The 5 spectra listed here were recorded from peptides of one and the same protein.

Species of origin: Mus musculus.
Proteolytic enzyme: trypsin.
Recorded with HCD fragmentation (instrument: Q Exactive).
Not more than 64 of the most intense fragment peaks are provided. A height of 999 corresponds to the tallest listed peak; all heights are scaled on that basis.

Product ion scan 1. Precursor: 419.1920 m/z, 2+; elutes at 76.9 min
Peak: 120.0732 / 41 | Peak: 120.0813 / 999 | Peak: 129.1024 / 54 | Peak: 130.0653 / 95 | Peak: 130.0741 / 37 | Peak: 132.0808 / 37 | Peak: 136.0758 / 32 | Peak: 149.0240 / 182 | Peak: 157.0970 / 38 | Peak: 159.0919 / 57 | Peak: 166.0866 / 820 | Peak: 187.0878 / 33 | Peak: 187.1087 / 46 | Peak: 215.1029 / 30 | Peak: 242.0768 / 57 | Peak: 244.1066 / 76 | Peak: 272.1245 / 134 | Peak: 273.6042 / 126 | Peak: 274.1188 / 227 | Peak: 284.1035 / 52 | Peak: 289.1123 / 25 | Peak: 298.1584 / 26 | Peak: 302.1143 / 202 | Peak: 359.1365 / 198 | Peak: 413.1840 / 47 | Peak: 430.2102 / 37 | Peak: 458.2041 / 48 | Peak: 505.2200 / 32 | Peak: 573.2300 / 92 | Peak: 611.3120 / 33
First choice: DWGVDVF
Estimated confidence: 95%
What each peak is:
mz,ion
120.0813,immonium F
166.0866,y(1)+
274.1188,a(2)+
302.1143,b(2)+
359.1365,b(3)+
272.1245,GVD internal
573.2300,b(5)+
244.1066,WG internal
159.0919,immonium W
129.1024,GV-CO internal
284.1035,b(2)-H2O+
458.2041,b(4)+
187.1087,VD-CO internal
157.0970,GV internal
430.2102,a(4)+
215.1029,VD internal

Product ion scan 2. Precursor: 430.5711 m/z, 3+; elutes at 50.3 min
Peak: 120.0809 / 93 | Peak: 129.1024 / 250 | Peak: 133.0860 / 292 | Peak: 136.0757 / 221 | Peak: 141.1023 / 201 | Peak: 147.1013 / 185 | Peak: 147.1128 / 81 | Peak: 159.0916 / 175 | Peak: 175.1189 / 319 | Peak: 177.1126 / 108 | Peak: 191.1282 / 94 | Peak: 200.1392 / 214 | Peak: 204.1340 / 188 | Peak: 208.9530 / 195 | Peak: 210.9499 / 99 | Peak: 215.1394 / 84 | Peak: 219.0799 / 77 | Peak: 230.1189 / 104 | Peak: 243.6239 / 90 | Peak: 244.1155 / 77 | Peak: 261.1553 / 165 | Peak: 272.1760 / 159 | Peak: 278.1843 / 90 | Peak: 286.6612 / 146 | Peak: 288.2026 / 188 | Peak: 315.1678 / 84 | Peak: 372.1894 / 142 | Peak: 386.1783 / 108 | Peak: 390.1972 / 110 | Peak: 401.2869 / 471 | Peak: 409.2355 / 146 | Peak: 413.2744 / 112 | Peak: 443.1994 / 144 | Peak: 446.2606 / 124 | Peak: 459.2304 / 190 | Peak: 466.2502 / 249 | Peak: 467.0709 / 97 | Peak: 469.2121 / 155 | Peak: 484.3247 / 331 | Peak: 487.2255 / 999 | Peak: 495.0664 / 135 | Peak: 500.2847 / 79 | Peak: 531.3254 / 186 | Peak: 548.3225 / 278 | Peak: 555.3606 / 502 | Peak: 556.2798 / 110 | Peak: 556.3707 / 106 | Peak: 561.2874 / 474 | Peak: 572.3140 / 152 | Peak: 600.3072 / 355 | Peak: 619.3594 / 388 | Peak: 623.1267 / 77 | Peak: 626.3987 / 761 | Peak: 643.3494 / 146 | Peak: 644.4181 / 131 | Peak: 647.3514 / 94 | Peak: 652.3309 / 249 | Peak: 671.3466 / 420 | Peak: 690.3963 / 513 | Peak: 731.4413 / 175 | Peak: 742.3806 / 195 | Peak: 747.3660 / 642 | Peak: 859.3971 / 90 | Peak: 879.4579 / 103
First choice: DRNTLAAM[Oxidation]LIR
Estimated confidence: 99%
What each peak is:
mz,ion
487.2255,b(4)+
626.3987,y(6)-CH4SO+
690.3963,y(6)+
555.3606,y(5)-CH4SO+
401.2869,y(3)+
671.3466,b(6)+
619.3594,y(5)+
600.3072,b(5)+
484.3247,y(4)-CH4SO+
175.1189,y(1)+
548.3225,y(4)+
742.3806,b(7)+
459.2304,a(4)+
288.2026,y(2)+
469.2121,b(4)-H2O+
572.3140,a(5)+
409.2355,parent-CH4SO+++
643.3494,a(6)+
386.1783,b(3)+
244.1155,b(4)++

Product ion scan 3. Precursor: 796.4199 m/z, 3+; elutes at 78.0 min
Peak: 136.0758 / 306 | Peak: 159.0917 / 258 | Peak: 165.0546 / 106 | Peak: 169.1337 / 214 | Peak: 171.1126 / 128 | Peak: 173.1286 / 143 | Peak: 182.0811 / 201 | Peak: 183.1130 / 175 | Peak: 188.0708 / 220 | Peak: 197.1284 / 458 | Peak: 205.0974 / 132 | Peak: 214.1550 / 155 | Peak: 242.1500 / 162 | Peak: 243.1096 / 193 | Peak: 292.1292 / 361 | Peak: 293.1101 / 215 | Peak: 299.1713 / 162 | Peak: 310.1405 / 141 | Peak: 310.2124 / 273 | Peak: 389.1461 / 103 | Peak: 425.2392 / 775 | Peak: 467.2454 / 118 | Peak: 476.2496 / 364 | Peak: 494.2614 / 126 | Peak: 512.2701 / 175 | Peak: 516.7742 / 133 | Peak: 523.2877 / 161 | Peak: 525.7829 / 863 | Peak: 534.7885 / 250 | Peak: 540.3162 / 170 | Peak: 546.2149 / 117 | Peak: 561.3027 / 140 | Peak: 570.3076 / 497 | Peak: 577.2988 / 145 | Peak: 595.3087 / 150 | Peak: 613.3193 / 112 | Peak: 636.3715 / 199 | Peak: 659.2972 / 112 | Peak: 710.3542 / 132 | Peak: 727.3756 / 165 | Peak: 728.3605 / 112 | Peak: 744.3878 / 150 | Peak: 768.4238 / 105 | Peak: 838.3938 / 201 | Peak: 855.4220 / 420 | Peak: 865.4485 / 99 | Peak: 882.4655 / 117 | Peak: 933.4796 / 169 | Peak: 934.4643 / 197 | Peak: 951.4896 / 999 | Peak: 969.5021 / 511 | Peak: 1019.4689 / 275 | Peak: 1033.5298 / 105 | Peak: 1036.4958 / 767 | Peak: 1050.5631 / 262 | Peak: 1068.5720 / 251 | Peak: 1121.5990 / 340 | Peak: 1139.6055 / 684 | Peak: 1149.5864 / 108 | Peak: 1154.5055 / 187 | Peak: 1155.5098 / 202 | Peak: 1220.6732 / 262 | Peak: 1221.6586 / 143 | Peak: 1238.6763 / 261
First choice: QILGQLDGGSVAVLPVIDSTNQY
Estimated confidence: 99%
What each peak is:
mz,ion
951.4896,b(10)-H2O+
425.2392,PVID internal
1036.4958,y(9)+
1139.6055,b(12)+
969.5021,b(10)+
197.1284,PV internal
292.1292,y(2)-H2O+
1121.5990,b(12)-H2O+
136.0758,immonium Y
1019.4689,y(9)-NH3+
310.2124,VLP internal
1220.6732,b(13)-H2O+
1050.5631,b(11)-H2O+
1238.6763,b(13)+
1068.5720,b(11)+
293.1101,y(2)-NH3+
169.1337,PV-CO internal
182.0811,y(1)+
636.3715,b(6)-NH3+
243.1096,NQ internal
512.2701,PVIDS internal
540.3162,b(5)+
242.1500,b(2)+
299.1713,LGQ internal
523.2877,b(5)-NH3+
214.1550,a(2)+
1221.6586,b(13)-NH3+
310.1405,y(2)+
171.1126,LG internal
882.4655,b(9)+
613.3193,PVIDST internal
1149.5864,y(10)+
768.4238,b(7)+
865.4485,b(9)-NH3+

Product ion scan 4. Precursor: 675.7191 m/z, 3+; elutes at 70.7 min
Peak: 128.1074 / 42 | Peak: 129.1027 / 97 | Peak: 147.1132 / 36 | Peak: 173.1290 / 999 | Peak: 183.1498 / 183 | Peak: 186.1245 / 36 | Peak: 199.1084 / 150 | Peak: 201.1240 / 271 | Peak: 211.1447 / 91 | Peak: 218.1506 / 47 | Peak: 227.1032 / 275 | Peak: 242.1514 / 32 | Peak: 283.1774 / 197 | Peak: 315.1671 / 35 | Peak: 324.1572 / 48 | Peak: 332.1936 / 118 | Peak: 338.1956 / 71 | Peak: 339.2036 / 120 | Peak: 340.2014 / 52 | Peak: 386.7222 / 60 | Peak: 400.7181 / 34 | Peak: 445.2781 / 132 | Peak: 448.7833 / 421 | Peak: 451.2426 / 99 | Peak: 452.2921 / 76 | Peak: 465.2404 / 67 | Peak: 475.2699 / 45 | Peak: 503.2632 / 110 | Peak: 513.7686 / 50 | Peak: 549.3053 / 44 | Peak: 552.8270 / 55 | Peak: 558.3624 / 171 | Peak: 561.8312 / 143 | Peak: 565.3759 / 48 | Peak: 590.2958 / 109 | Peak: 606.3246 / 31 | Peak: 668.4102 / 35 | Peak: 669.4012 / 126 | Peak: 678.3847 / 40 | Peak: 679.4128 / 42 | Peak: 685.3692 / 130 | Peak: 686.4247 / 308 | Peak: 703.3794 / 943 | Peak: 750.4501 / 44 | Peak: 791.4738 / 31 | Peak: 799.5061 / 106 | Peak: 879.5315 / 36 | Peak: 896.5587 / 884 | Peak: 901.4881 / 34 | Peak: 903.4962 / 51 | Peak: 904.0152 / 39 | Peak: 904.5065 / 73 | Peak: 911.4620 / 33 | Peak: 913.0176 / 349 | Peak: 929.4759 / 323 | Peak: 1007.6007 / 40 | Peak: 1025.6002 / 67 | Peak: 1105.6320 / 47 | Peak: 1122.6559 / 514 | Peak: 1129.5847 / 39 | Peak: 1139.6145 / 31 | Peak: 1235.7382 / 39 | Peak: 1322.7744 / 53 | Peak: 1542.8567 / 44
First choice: TVPGKGYSLPEPIQLLNAK
Estimated confidence: 99%
What each peak is:
mz,ion
173.1290,a(2)+
703.3794,b(7)+
896.5587,y(8)+
1122.6559,y(10)+
448.7833,y(8)++
913.0176,y(17)++
686.4247,y(6)+
227.1032,PE internal
201.1240,b(2)+
283.1774,PGK internal
183.1498,LP-CO internal
558.3624,y(5)+
199.1084,PE-CO internal
561.8312,y(10)++
445.2781,y(4)+
685.3692,b(7)-H2O+
669.4012,y(6)-NH3+
339.2036,PIQ internal
332.1936,y(3)+
503.2632,PGKGY internal
590.2958,PGKGYS internal
799.5061,y(7)+
129.1027,y(1)-H2O+
211.1447,LP internal
904.5065,b(17)++
1025.6002,y(9)+
552.8270,y(10)-H2O++
1322.7744,y(12)+
340.2014,PGKG internal
903.4962,b(9)+
565.3759,PIQLL internal
324.1572,PEP internal
218.1506,y(2)+
1105.6320,y(10)-NH3+
1542.8567,y(14)+
679.4128,PIQLLN internal
678.3847,PEPIQL internal
1007.6007,y(9)-H2O+
1129.5847,b(11)+
904.0152,y(17)-H2O++
1235.7382,y(11)+
186.1245,GK internal
879.5315,y(8)-NH3+
147.1132,y(1)+
315.1671,y(3)-NH3+
242.1514,b(5)++

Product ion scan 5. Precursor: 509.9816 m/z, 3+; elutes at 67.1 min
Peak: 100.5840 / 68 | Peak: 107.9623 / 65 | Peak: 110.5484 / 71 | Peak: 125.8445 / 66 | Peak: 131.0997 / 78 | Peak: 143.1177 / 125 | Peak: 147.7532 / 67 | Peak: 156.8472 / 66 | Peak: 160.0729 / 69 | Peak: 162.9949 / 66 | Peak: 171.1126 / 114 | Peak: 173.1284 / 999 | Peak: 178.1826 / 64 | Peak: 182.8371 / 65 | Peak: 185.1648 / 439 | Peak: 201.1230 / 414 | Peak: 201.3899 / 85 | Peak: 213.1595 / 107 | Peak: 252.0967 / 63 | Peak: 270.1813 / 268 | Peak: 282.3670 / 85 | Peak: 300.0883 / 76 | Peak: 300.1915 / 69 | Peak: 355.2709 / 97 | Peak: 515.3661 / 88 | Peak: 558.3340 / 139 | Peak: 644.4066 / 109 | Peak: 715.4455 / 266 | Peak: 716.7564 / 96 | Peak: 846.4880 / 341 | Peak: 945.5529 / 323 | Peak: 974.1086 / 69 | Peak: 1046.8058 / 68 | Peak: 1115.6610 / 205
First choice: SLVIGIVMAEVLRK
Estimated confidence: 99%
What each peak is:
mz,ion
173.1284,a(2)+
185.1648,LV-CO internal
201.1230,b(2)+
846.4880,y(7)+
945.5529,y(8)+
270.1813,VIG internal
715.4455,y(6)+
1115.6610,y(10)+
558.3340,y(10)++
143.1177,IG-CO internal
171.1126,IG internal
644.4066,y(5)+
213.1595,LV internal
515.3661,y(4)+
300.1915,b(3)+

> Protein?
Bifunctional ligase/repressor BirA (birA, P06709, Escherichia coli).

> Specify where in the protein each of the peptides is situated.
DWGVDVF (45-51), TVPGKGYSLPEPIQLLNAK (52-70), QILGQLDGGSVAVLPVIDSTNQY (71-93), SLVIGIVMAEVLRK (150-163), DRNTLAAMLIR (234-244).

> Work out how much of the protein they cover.
They account for 74 of the protein's 321 residues (23%).